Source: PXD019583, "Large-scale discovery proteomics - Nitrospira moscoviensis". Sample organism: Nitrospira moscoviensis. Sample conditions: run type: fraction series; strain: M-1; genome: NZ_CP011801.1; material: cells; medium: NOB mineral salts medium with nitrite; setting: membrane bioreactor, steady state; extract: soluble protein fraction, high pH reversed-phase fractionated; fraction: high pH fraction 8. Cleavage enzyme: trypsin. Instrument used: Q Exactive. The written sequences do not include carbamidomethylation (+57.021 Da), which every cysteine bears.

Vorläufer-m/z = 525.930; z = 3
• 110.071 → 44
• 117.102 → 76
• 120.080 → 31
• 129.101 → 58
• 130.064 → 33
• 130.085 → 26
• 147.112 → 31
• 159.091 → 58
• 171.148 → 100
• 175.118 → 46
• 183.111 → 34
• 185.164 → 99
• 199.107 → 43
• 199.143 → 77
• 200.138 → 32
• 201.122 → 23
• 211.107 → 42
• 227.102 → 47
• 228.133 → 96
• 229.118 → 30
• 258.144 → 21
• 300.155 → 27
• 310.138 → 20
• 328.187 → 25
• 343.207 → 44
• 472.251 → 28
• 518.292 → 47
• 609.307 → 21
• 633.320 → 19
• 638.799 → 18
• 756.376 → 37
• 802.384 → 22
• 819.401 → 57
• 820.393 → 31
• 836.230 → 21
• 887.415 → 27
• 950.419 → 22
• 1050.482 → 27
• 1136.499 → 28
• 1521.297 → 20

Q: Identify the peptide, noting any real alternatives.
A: VQVIDAMWDNKEK - secure, 99%

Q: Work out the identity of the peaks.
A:
mz,ion
129.101,y1-H2O
130.085,y1-NH3
147.112,y1
159.091,W immonium
200.138,a2
211.107,b2-NH3
228.133,b2
258.144,y2-H2O
300.155,int. IDA
328.187,int. VID
518.292,y4
633.320,y5
819.401,y6
1136.499,y9

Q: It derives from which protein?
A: YokE-like PH domain-containing protein (NITMOv2_0928, A0A0K2G9U2), residues 102 to 114.

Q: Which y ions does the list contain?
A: y1, y4, y5, y6 and y9.

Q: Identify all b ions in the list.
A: b2.